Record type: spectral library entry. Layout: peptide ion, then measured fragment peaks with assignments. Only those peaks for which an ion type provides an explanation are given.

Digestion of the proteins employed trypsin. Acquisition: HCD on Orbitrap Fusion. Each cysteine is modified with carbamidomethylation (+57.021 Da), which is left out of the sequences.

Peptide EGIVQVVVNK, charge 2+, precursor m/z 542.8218
129.102 [100] = y1-H2O; 130.086 [19] = y1-NH3
147.112 [38] = y1; 159.076 [9] = a2
169.061 [11] = b2-H2O; 187.071 [18] = b2
244.129 [10] = y2-NH3; 261.156 [49] = y2
282.145 [8] = b3-H2O; 300.155 [22] = b3
360.224 [23] = y3; 381.213 [12] = b4-H2O
459.293 [25] = y4; 509.272 [9] = b5-H2O
558.361 [22] = y5; 669.393 [17] = y6-NH3
686.420 [31] = y6; 785.488 [24] = y7
921.502 [18] = b9-NH3
ID confidence: near certain

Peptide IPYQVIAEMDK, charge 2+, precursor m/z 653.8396
129.102 [43] = y1-H2O; 130.086 [15] = y1-NH3
136.075 [100] = Imm-Y; 147.113 [27] = y1
183.149 [13] = a2; 211.144 [11] = b2
593.263 [7] = y5; 597.299 [8] = y10^2+
706.342 [8] = y6; 805.414 [10] = y7
933.473 [10] = y8; 1096.538 [12] = y9
ID confidence: near certain

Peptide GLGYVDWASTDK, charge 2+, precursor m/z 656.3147
129.102 [24] = y1-H2O; 130.086 [10] = y1-NH3
136.076 [73] = Imm-Y; 143.118 [100] = a2
147.112 [21] = y1; 159.091 [20] = Imm-W
171.113 [35] = b2; 200.139 [9] = a3
228.134 [29] = b3; 262.139 [8] = y2
363.202 [17] = a4; 391.197 [5] = b4
450.219 [20] = y4; 521.256 [15] = y5
707.334 [21] = y6; 822.361 [28] = y7
921.428 [25] = y8; 1084.491 [5] = y9
1141.511 [19] = y10
ID confidence: near certain

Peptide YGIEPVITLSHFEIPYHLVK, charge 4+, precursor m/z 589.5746
169.133 [54] = int PV-CO; 171.113 [15] = int GI
187.144 [12] = int IT-CO; 193.097 [14] = a2
197.128 [38] = int PV; 215.139 [30] = int IT
221.092 [50] = b2; 225.098 [13] = int SH
243.134 [21] = int IE; 246.181 [18] = y2
251.150 [6] = int HL; 277.118 [5] = int FE
300.155 [11] = int GIE; 310.212 [13] = int PVI
334.176 [33] = b3; 359.265 [18] = y3
378.723 [24] = y6^2+; 398.182 [9] = int PYH
411.260 [6] = int PVIT; 435.223 [13] = a4
439.230 [7] = int TLSH; 463.218 [40] = b4
496.323 [16] = y4; 501.208 [6] = int SHFE
511.266 [14] = int IPYH; 560.271 [18] = b5
610.333 [13] = int PYHLV; 631.344 [5] = a6
631.692 [19] = y16^3+; 641.850 [18] = y10^2+
659.339 [26] = b6; 659.389 [8] = y5
685.365 [20] = y11^2+; 741.908 [15] = y12^2+
742.410 [16] = y12^2+ M+1; 756.439 [100] = y6
792.431 [60] = y13^2+; 792.933 [66] = y13^2+ M+1
839.966 [6] = y14-H2O^2+; 840.468 [7] = y14-H2O^2+ M+1
848.972 [57] = y14^2+; 869.522 [21] = y7
898.507 [15] = y15^2+; 899.008 [19] = y15^2+ M+1
947.033 [24] = y16^2+; 947.534 [31] = y16^2+ M+1
998.564 [22] = y8; 1145.632 [34] = y9
1282.688 [9] = y10; 1369.722 [11] = y11
ID confidence: near certain

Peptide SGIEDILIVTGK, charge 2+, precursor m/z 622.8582
129.102 [46] = y1-H2O; 130.086 [22] = y1-NH3
147.113 [49] = y1; 186.123 [11] = y2-H2O
204.134 [35] = y2; 258.145 [42] = b3
305.182 [74] = y3; 342.202 [12] = int DIL
358.160 [15] = int IED; 359.192 [10] = a4
387.187 [14] = b4; 404.250 [66] = y4
471.245 [13] = int IEDI; 484.204 [10] = b5-H2O
502.216 [16] = b5; 517.334 [43] = y5
597.287 [10] = b6-H2O; 615.297 [11] = b6
630.418 [61] = y6; 728.382 [13] = b7
743.501 [29] = y7; 823.454 [14] = b8-H2O
858.527 [57] = y8; 987.569 [100] = y9
ID confidence: near certain